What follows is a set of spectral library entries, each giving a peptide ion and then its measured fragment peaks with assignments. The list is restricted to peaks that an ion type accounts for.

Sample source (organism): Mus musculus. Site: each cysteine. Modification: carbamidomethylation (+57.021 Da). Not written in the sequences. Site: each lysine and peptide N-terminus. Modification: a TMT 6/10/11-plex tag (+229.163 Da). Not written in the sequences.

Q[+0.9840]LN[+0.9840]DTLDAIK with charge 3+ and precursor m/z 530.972
BEGIN PEAKS
'201.124','6' <int. LN[+0.9840]-CO>
'229.119','8' <int. LN[+0.9840]>
'230.171','52' <cleaved tag>
'331.219','8' <a1+>
'359.213','16' <b1+>
'376.277','100' <y1+>
'472.298','14' <b2+>
'489.361','45' <y2+>
'560.398','29' <y3+>
'587.325','32' <b3+>
'675.426','31' <y4+>
'702.353','87' <b4+>
'775.405','12' <a5+>
'785.390','33' <b5-H2O+>
'803.401','51' <b5+>
'1031.512','19' <b7+>
END PEAKS
Conf.: high

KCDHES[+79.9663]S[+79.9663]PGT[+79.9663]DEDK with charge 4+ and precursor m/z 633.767
BEGIN PEAKS
'230.171','74' <cleaved tag>
'376.277','92' <y1+>
'431.747','100' <b3++>
'491.304','51' <y2+>
'500.277','46' <b4++>
'564.799','46' <b5++>
'599.309','13' <b6-H3PO4++>
'602.337','17' <y3-H2O+>
'620.347','30' <y3+>
'735.374','20' <y4+>
'875.432','14' <y6-H3PO4+>
END PEAKS
Conf.: high